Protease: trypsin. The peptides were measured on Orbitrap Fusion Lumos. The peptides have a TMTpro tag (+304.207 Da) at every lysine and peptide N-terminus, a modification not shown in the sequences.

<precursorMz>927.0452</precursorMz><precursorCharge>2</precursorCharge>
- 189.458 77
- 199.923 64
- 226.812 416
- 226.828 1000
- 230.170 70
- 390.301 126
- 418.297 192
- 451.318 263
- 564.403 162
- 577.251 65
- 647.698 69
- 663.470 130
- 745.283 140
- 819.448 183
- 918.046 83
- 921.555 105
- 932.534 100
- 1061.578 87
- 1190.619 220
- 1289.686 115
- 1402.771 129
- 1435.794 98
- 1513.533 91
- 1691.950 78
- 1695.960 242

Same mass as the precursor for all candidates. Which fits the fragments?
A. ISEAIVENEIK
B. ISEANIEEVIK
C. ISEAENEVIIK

B fits best. Matched b and y ion counts: 6 for A, 12 for B and 6 for C.

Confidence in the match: confident
Annotation: y1 +K 451.318, y2 +I 564.403, y3 +V 663.470, y5 +EE 921.555, y10 1435.794, b1 +I 418.297, b5 819.448, b6 +I 932.534, b7 +E 1061.578, b8 +E 1190.619, b9 +V 1289.686, b10 +I 1402.771, a1 390.301, p-H2O++ 918.046